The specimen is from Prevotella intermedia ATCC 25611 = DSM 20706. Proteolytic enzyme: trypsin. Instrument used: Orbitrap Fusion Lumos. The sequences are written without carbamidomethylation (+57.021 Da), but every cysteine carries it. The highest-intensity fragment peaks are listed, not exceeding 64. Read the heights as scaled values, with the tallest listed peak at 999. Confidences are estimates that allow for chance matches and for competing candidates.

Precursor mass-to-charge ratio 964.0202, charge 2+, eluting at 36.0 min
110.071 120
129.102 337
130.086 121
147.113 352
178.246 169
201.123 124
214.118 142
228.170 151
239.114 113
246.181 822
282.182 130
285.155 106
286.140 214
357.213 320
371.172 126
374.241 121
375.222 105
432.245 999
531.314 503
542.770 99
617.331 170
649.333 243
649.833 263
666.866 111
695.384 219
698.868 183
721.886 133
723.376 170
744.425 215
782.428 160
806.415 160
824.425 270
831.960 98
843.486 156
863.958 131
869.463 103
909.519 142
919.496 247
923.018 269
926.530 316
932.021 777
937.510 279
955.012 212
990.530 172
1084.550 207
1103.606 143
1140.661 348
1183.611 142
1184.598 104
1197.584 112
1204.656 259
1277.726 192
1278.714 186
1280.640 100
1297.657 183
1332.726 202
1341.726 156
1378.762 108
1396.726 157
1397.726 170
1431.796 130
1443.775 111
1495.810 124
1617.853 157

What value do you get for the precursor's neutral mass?
With 1.00728 as the proton mass, (m/z − 1.00728) × 2 = 1926.026 Da.

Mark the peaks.
| m/z | ion |
|---|---|
| 110.071 | immonium H |
| 129.102 | y1-H2O |
| 130.086 | y1-NH3 |
| 147.113 | y1 |
| 201.123 | b2 |
| 214.118 | internal VN |
| 228.170 | y2-H2O |
| 239.114 | internal TH |
| 246.181 | y2 |
| 282.182 | b3-H2O |
| 285.155 | internal VGQ |
| 286.140 | internal VGE |
| 357.213 | b4 |
| 375.222 | y3 |
| 432.245 | y4 |
| 531.314 | y5 |
| 542.770 | b10++ |
| 649.333 | b12++ |
| 649.833 | b12++ M+1 |
| 695.384 | a7 |
| 698.868 | b13++ |
| 721.886 | y13++ |
| 723.376 | b7 |
| 744.425 | y7 |
| 806.415 | b8-H2O |
| 824.425 | b8 |
| 831.960 | y16-CH4SO++ |
| 843.486 | y8 |
| 863.958 | y16++ |
| 909.519 | a9 |
| 919.496 | b9-H2O |
| 926.530 | y9-CH4SO |
| 932.021 | precursor-CH4SO++ |
| 937.510 | b9 |
| 955.012 | precursor-H2O++ |
| 990.530 | y9 |
| 1084.550 | b10 |
| 1103.606 | y10 |
| 1140.661 | y11-CH4SO |
| 1183.611 | b11 |
| 1204.656 | y11 |
| 1277.726 | y12-CH4SO |
| 1280.640 | b12-NH3 |
| 1297.657 | b12 |
| 1332.726 | b13-CH4SO |
| 1341.726 | y12 |
| 1378.762 | y13-CH4SO |
| 1396.726 | b13 |
| 1397.726 | b13 M+1 |
| 1431.796 | b14-CH4SO |
| 1495.810 | b14 |
| 1617.853 | b16-CH4SO |

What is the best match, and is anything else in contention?
LSVGQTHTIM[+15.9949]VNVVGEVK [0.99]

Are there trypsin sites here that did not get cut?
The peptide contains none.